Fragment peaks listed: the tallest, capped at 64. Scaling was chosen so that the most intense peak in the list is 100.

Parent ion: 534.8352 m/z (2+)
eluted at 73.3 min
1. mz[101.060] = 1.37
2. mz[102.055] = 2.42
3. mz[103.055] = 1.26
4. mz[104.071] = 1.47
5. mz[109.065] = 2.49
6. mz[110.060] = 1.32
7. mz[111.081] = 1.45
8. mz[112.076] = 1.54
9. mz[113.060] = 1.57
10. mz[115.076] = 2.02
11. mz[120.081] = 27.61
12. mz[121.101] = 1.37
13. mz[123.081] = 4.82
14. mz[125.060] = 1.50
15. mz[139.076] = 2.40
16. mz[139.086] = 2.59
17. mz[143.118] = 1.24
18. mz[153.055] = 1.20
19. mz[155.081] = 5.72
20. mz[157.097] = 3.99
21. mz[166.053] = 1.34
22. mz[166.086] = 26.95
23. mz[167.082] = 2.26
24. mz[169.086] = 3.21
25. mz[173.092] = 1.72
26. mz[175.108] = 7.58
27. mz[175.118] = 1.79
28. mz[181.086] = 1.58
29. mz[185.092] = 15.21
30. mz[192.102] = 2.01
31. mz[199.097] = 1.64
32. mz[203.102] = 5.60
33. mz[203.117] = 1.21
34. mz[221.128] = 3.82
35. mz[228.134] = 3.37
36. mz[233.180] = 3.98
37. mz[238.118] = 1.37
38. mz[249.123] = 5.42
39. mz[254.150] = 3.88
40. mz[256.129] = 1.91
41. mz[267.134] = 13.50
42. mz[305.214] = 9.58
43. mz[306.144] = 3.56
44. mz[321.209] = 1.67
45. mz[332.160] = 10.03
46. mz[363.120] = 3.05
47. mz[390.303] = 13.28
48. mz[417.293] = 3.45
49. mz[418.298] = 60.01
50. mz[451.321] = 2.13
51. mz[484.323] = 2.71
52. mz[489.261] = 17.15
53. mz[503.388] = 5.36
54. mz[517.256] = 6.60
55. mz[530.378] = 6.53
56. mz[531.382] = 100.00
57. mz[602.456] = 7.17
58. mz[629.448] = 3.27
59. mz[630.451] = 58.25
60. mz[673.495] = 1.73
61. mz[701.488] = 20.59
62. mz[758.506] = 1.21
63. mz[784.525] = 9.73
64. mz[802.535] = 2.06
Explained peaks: 531.382 (b2), 418.298 (b1), 630.451 (b3), 120.081 (Imm-F), 166.086 (y1), 701.488 (b4), 185.092 (int(TT-H2O)), 267.134 (y2), 390.303 (a1), 784.525 (b5-H2O), 305.214 (cleaved tag), 175.108 (int(TT-CO)), 602.456 (a3), 155.081 (int(AT-H2O)), 203.102 (int(TT)), 249.123 (y2-H2O), 503.388 (a2), 802.535 (b5), 673.495 (a4), 173.092 (int(AT))
Best candidate: [+304.2071]-LLVATTF
Confidence in the match: near certain
Modifications: a TMTpro tag on the N-terminus
Calculated mass: 1067.6551 Da
Mass error: +0.7 ppm
Specificity: one end was not made by the enzyme
Order not shown by the fragments: none

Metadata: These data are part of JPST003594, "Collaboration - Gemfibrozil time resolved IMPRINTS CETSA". The biological material was derived from Homo sapiens. Sample conditions: strain: PC3; fraction: 18. The proteins had been digested by trypsin. Instrument used: Q Exactive. Fragmentation used: HCD.